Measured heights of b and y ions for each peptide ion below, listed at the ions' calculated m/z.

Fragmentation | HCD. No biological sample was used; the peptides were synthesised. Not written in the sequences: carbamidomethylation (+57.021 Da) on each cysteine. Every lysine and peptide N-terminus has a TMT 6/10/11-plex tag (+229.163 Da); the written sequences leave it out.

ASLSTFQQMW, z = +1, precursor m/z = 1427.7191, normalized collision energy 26
[301.207, 60](b1) [388.239, 50](b2) [501.323, 150](b3) [588.355, 140](b4) [689.403, 240](b5) [836.472, 400](b6) [964.530, 589](b7) [1092.589, 979](b8) [1127.519, 40](y9) [1223.629, 999](b9)

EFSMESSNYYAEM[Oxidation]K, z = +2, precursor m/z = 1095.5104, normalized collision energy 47
[359.213, 999](b1) [376.276, 180](y1) [506.281, 440](b2) [593.313, 539](b3) [724.354, 200](b4) [853.396, 220](b5) [940.428, 110](b6) [1027.460, 60](b7) [1141.503, 70](b8)

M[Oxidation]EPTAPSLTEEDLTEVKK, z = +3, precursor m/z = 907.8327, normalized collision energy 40
[367.270, 61](y2^2) [376.276, 999](y1) [377.206, 212](b1) [416.805, 212](y3^2) [481.326, 101](y4^2) [506.248, 293](b2) [531.850, 182](y5^2) [588.392, 454](y6^2) [645.905, 81](y7^2) [704.349, 172](b4)
[710.427, 71](y8^2) [733.534, 525](y2) [774.948, 71](y9^2) [775.386, 414](b5) [825.472, 91](y10^2) [832.602, 323](y3) [882.014, 40](y11^2) [925.530, 40](y12^2) [959.471, 111](b7) [961.645, 232](y4)
[974.056, 172](y13^2) [1009.575, 131](y14^2) [1062.692, 333](y5) [1175.776, 172](y6) [1290.803, 121](y7) [1419.846, 71](y8) [1548.889, 71](y9) [1649.936, 50](y10) [1659.798, 40](b13)